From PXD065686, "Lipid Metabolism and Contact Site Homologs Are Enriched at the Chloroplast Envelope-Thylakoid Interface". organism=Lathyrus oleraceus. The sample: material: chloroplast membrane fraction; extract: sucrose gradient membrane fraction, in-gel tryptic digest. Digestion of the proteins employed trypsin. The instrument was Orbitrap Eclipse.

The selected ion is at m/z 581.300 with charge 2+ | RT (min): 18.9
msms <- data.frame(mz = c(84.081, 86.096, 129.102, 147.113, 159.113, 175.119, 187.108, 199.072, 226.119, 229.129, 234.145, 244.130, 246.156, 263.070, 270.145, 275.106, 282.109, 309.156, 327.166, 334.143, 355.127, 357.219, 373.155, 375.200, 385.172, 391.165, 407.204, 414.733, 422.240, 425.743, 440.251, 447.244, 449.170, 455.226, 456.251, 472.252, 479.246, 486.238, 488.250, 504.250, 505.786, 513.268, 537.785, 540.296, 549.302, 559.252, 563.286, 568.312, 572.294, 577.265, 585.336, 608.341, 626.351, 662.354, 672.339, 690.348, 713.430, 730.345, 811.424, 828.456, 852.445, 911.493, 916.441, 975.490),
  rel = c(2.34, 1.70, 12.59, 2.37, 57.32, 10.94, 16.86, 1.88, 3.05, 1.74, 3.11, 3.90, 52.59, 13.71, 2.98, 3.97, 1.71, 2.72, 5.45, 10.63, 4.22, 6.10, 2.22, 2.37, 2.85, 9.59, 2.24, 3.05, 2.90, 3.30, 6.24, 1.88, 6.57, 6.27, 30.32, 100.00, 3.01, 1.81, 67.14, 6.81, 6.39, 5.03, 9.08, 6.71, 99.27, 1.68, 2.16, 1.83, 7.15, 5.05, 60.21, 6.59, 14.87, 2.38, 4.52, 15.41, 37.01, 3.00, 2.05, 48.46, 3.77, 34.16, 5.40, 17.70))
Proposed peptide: SVM(+15.99)DKLPEAR [very high]
Modifications: oxidation on M3
Formula: C48H84N14O17S
Calculated mass: 1160.5860 Da
Intensity explained: 91%
Bonds covered: 9 of 9
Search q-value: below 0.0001
Source protein: Sulfoquinovosyl transferase sqd2 (KIW84_076735, A0A9D4VZ11)
Taxon: Pisum sativum
Neutral mass: 1160.585 Da
Fragment ions:
- imm(K-NH3), 84.081
- imm(L/I), 86.096
- a2, 159.113
- y1, 175.119
- b2, 187.108
- y2-NH3, 229.129
- int. DK, 244.130
- y2, 246.156
- int. M(+15.99)D, 263.070
- b3-CH4SO, 270.145
- b3, 334.143
- y6++, 357.219
- y3, 375.200
- b4-CH4SO, 385.172
- int. M(+15.99)DK, 391.165
- y7++, 414.733
- b4, 449.170
- y4-NH3, 455.226
- y8-CH4SO++, 456.251
- y4, 472.252
- y8-H2O++, 479.246
- y8++, 488.250
- int. M(+15.99)DKL, 504.250
- y9-CH4SO++, 505.786
- b5-CH4SO, 513.268
- y9++, 537.785
- prec-CH4SO++, 549.302
- b5-H2O, 559.252
- y5-NH3, 568.312
- prec-H2O++, 572.294
- b5, 577.265
- y5, 585.336
- b6-CH4SO, 626.351
- a6, 662.354
- b6-H2O, 672.339
- b6, 690.348
- y6, 713.430
- y7-NH3, 811.424
- y7, 828.456
- b8-CH4SO, 852.445
- y8-CH4SO, 911.493
- b8, 916.441
- y8, 975.490